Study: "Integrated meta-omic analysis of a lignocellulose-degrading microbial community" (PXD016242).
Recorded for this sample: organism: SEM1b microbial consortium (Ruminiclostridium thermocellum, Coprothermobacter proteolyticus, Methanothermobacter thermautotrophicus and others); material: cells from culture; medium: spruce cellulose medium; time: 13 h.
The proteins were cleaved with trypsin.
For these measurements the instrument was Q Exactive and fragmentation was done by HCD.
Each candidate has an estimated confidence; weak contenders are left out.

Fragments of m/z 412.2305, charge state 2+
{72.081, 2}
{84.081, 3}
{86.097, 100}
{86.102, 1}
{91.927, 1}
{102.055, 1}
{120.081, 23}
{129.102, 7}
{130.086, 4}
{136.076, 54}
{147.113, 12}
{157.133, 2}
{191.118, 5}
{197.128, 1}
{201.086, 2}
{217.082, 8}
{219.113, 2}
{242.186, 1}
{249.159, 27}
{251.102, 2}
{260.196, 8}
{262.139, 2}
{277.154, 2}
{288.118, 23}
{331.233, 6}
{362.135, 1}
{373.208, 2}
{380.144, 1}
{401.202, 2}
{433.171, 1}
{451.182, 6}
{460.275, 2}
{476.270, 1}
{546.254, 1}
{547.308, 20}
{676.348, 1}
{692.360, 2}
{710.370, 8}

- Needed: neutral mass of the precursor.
  Neutral mass = 2 × (m/z − 1.00728) = 822.446 Da.

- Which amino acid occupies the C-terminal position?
  That is lysine (K).

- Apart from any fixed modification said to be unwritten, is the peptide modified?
  No, none to report.

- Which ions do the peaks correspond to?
  K-NH3 immonium at 84.081; L/I immonium at 86.097; E immonium at 102.055; y1-H2O at 129.102; y1-NH3 at 130.086; Y immonium at 136.076; y1 at 147.113; int. EA at 201.086; int. SE at 217.082; y2-H2O at 242.186; a2 at 249.159; int. YS at 251.102; y2 at 260.196; b2 at 277.154; int. SEA at 288.118; y3 at 331.233; int. YSE-H2O at 362.135; int. YSE at 380.144; int. SEAI at 401.202; int. YSEA at 451.182; y4 at 460.275; b5-H2O at 546.254; y5 at 547.308; y6-H2O at 692.360; y6 at 710.370

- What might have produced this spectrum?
  LYSEAIK
Posterior probability: 99%

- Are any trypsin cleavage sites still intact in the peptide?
  No site was missed.

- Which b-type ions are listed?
  b2.